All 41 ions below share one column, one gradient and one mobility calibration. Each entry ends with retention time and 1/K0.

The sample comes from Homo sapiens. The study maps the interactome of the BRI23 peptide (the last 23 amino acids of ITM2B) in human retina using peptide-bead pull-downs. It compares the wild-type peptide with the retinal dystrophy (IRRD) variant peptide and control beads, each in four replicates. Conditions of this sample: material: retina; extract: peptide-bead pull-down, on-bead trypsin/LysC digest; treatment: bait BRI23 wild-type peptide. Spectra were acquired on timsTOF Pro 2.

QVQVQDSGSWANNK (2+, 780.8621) RT 14.5 min; 1/K0 = 1.027
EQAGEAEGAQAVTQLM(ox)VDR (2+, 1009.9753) RT 24.2 min; 1/K0 = 1.172
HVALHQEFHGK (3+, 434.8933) RT 6.8 min; 1/K0 = 0.757
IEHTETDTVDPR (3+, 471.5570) RT 8.0 min; 1/K0 = 0.757
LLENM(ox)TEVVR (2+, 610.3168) RT 26.7 min; 1/K0 = 0.927
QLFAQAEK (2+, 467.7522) RT 13.9 min; 1/K0 = 0.830
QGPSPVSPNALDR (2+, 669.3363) RT 17.3 min; 1/K0 = 0.969
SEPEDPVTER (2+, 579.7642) RT 10.2 min; 1/K0 = 0.868
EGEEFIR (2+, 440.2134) RT 14.8 min; 1/K0 = 0.778
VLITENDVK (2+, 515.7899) RT 15.8 min; 1/K0 = 0.854
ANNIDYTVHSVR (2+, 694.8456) RT 14.2 min; 1/K0 = 1.024
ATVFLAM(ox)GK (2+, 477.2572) RT 18.5 min; 1/K0 = 0.802
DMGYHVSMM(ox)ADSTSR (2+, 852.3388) RT 16.7 min; 1/K0 = 1.086
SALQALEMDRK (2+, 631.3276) RT 20.5 min; 1/K0 = 0.958
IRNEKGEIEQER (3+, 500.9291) RT 5.9 min; 1/K0 = 0.797
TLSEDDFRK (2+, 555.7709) RT 12.0 min; 1/K0 = 0.883
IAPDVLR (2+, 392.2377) RT 16.6 min; 1/K0 = 0.773
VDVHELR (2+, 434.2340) RT 10.8 min; 1/K0 = 0.819
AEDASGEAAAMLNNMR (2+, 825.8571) RT 30.8 min; 1/K0 = 1.062
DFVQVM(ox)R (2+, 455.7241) RT 15.1 min; 1/K0 = 0.799
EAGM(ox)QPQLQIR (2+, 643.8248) RT 21.1 min; 1/K0 = 0.944
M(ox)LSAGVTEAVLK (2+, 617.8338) RT 24.8 min; 1/K0 = 0.940
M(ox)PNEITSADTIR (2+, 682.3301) RT 19.7 min; 1/K0 = 0.966
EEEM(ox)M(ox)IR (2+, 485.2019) RT 6.3 min; 1/K0 = 0.810
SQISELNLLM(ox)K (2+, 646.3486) RT 35.5 min; 1/K0 = 0.962
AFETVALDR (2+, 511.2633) RT 20.1 min; 1/K0 = 0.861
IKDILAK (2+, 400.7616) RT 12.0 min; 1/K0 = 0.750
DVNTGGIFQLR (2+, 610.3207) RT 32.7 min; 1/K0 = 0.911
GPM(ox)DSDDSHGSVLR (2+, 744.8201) RT 12.0 min; 1/K0 = 1.018
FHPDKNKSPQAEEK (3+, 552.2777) RT 5.1 min; 1/K0 = 0.816
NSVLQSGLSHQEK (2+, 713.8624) RT 12.5 min; 1/K0 = 1.028
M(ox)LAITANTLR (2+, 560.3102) RT 22.8 min; 1/K0 = 0.894
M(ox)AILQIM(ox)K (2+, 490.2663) RT 27.4 min; 1/K0 = 0.822
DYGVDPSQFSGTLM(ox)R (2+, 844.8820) RT 33.7 min; 1/K0 = 1.072
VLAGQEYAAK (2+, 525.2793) RT 10.8 min; 1/K0 = 0.897
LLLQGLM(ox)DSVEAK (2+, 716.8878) RT 40.4 min; 1/K0 = 1.055
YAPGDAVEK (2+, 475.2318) RT 9.0 min; 1/K0 = 0.803
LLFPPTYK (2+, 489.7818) RT 29.7 min; 1/K0 = 0.834
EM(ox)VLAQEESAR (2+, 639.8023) RT 15.9 min; 1/K0 = 0.931
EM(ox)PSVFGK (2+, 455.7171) RT 14.4 min; 1/K0 = 0.834
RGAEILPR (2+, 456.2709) RT 11.0 min; 1/K0 = 0.807